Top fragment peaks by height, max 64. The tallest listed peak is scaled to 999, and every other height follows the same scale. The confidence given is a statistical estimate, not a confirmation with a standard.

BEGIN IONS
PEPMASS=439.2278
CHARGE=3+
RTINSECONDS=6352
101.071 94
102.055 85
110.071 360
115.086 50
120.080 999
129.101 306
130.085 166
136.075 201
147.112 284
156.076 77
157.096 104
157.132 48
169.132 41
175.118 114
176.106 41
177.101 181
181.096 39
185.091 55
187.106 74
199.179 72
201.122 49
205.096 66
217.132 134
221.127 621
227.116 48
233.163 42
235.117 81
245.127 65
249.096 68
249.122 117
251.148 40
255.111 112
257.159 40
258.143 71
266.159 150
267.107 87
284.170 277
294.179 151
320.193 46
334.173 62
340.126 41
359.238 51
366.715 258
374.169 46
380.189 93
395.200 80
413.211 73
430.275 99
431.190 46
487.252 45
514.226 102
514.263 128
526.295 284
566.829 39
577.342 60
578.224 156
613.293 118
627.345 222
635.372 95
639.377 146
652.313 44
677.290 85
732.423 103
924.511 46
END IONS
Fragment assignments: 147.112 (y1 +K), 284.170 (y2 +H), 413.211 (y3 +E), 526.295 (y4 +L), 639.377 (y5 +L), 320.193 (y5 2+), 924.511 (y8 +GEV), 578.224 (b5), 677.290 (b6 +V), 129.101 (y1-H2O), 130.085 (y1-NH3), 266.159 (y2-H2O), 395.200 (y3-H2O), 181.096 (b2-CH4SO), 514.226 (b5-CH4SO), 613.293 (b6-CH4SO), 380.189 (int(LEH)), 431.190 (int(PFGE)), 102.055 (immonium E), 110.071 (immonium H), 120.080 (immonium F)
Hits:
1) M[Oxidation]PFGEVLLEHK	very high, 99%
Elemental formula: C60H94N14O17S
Calculated mass: 1314.6642 Da
Intensity explained: 48%
Bonds covered: 7 of 10
Precursor neutral mass: 1314.662 Da
Order taken from the database: M1-F3, G4-E5

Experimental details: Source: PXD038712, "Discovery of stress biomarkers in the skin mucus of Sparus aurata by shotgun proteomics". The sample was prepared from Sparus aurata. Sample details: material: skin mucus; treatment: hypoxia. The proteins had been digested by trypsin. For these measurements the instrument was Q Exactive.